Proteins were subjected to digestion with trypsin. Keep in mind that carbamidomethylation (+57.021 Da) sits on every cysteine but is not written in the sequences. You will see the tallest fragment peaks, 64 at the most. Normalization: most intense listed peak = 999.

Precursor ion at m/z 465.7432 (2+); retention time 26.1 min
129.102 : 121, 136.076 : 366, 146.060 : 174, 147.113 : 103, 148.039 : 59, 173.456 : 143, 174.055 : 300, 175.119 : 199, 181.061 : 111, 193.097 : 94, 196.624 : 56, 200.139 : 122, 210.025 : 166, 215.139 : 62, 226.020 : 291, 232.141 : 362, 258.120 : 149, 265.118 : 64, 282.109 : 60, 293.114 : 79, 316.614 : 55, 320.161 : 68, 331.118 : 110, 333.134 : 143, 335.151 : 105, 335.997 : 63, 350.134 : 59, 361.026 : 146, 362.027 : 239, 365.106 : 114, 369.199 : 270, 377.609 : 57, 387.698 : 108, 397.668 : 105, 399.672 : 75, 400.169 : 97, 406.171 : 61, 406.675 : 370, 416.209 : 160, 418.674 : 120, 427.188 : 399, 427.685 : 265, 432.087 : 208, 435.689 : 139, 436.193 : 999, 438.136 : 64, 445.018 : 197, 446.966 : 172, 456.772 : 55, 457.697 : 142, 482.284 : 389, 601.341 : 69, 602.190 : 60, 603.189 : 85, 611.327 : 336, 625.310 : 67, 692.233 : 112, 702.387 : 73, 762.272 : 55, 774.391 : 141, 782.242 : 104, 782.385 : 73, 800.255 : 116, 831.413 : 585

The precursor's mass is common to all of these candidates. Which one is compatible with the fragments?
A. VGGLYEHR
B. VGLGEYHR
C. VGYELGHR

C, peptide VGYELGHR. Matched b and y ions: 5 for A, 5 for B and 9 for C.

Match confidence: 99%
Fragment ions: 175.119 y_1 | 369.199 y_3 | 482.284 y_4 | 611.327 y_5 | 774.391 y_6 | 387.698 y_6^2 | 831.413 y_7 | 416.209 y_7^2 | 320.161 b_3 | 129.102 a_2 | 350.134 int GYE | 136.076 imm(Y)